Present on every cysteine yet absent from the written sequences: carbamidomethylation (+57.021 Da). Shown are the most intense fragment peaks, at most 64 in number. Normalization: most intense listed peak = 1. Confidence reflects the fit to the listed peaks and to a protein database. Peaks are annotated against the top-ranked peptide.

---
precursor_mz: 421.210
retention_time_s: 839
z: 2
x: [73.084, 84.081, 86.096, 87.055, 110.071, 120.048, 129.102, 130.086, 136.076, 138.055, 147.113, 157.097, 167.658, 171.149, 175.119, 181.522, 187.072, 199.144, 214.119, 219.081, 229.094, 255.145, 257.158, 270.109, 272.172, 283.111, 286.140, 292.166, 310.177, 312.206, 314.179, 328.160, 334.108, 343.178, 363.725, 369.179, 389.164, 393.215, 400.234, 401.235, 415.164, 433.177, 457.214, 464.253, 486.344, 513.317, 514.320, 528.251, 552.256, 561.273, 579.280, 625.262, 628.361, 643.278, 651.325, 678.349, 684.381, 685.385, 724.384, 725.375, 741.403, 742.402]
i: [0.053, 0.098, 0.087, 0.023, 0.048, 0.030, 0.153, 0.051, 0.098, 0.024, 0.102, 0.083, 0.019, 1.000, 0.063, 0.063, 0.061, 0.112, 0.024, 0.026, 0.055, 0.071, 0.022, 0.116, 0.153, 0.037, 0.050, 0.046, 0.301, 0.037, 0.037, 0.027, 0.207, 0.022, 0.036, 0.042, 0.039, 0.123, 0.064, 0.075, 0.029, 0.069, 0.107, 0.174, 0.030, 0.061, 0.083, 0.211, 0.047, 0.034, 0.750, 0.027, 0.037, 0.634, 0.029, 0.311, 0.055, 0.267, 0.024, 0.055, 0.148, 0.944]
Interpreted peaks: 147.113 is y1; 310.177 is y2; 457.214 is y3; 528.251 is y4; 643.278 is y5; 199.144 is b2; 129.102 is y1-H2O; 130.086 is y1-NH3; 292.166 is y2-H2O; 393.215 is y3-CH4SO; 464.253 is y4-CH4SO; 579.280 is y5-CH4SO; 625.262 is y5-H2O; 678.349 is y6-CH4SO; 171.149 is a2; 286.140 is internal VDA; 334.108 is internal DAM(+15.99); 433.177 is internal VDAM(+15.99); 84.081 is immonium K-NH3; 136.076 is immonium Y
Match: VVDAM(+15.99)YK 99%
Modified residues: oxidation on M5; Chemical formula: C37H60N8O12S; Theoretical neutral mass: 840.4051 Da; Matched intensity: 58%; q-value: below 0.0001; From protein: Peptidase M16, alpha subunit, putative (TGME49_202680, S8GED8); Location: 526-532; Taxon: Toxoplasma gondii; Observed mass: 840.405 Da
Probably co-isolated: VGGNIQPR (2+), giving 157.097 is b2; 175.119 is y1; 214.119 is b3; 272.172 is y2; 400.234 is y3; 513.317 is y4; 684.381 is y6; 741.403 is y7

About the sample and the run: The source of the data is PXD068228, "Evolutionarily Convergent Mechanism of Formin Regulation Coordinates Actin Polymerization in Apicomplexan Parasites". organism=Toxoplasma gondii ME49. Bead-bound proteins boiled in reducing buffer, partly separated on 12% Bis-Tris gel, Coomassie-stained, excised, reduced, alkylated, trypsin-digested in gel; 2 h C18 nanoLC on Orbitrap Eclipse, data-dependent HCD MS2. Experimental condition: strain: ME49; extract: in-gel tryptic digest. Cleaved with trypsin. These spectra were measured on Orbitrap Eclipse.